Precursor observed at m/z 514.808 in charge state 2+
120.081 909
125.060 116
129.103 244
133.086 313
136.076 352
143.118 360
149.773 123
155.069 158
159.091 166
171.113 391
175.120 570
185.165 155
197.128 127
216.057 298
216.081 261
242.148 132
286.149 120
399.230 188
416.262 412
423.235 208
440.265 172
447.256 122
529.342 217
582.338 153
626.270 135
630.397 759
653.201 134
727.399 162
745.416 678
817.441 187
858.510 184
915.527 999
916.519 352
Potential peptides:
#1 IGLDTILQR - 99%
Chemical formula: C45H81N13O14 | Calculated mass: 1027.6026 Da | Explained intensity: 52% | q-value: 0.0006 | Protein match: NAD-specific glutamate dehydrogenase (GDH1, A0A229WGT6) | Position in protein: 1040-1048 | Protein's organism: Aspergillus fumigatus | Residues whose order the peaks leave open: L7-Q8
Marked peaks: 143.118: a2, 171.113: b2, 175.120: y1, 242.148: internal LQ, 286.149: y2-NH3, 399.230: b4, 416.262: y3, 529.342: y4, 630.397: y5, 727.399: y6-H2O, 745.416: y6, 858.510: y7, 915.527: y8

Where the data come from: organism=Aspergillus fumigatus CEA10. Experimental condition: strain: CEA10; extract: SDS buffer extract. Digested with trypsin. Instrument = Q Exactive HF.